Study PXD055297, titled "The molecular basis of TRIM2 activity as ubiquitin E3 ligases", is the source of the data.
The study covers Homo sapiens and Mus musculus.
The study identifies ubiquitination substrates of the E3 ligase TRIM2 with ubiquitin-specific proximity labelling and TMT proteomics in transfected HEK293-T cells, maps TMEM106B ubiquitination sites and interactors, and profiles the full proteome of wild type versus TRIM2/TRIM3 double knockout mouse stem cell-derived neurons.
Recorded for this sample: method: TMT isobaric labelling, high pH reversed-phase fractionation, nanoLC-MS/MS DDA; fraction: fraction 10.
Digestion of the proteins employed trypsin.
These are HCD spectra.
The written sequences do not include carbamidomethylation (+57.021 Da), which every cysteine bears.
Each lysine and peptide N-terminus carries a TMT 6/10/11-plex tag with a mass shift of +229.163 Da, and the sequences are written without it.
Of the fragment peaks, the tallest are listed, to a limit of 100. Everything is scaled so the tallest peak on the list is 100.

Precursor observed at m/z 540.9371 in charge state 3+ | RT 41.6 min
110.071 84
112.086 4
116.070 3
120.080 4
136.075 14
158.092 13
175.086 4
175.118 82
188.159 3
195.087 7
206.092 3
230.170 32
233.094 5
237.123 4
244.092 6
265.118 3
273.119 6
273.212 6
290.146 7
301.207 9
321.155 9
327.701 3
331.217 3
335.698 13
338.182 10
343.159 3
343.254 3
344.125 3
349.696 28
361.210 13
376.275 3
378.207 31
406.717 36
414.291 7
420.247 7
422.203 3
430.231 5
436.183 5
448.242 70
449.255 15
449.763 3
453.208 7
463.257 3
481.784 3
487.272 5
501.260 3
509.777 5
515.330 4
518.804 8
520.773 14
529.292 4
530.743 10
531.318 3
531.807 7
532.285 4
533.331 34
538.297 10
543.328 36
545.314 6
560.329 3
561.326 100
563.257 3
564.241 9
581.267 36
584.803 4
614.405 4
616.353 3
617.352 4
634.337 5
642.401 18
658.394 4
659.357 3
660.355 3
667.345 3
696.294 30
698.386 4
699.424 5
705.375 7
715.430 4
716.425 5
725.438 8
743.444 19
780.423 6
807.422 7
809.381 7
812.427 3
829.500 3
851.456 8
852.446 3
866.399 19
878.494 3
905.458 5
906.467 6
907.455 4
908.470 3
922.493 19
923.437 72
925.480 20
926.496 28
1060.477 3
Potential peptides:
1) MSLHGGIDQYDR - 99%
Mods: only the fixed ones
Precursor error: -2.1 ppm
Cleavages seen: 11 of 11
Cleavage: one end was not made by the enzyme
Order not fixed by the main ion series: none
Annotation:
ion	m/z
imm. H	110.071
imm. R-NH3	112.086
imm. Y	136.075
y1-NH3	158.092
y1	175.118
internal-HG	195.087
cleaved tag	230.170
internal-DQ	244.092
y2-NH3	273.119
y2	290.146
internal-SLH	338.182
internal-GGID	343.159
b4++	349.696
b1	361.210
b5++	378.207
b6++	406.717
a2	420.247
b2-H2O	430.231
y3-NH3	436.183
b2	448.242
y3	453.208
b7++	463.257
b8++	520.773
y9++	530.743
a3	533.331
b3	561.326
y4-H2O	563.257
y4-NH3	564.241
y4	581.267
b9++	584.803
y5	696.294
b4	698.386
y6	809.381
b6	812.427
y7	866.399
y9	1060.477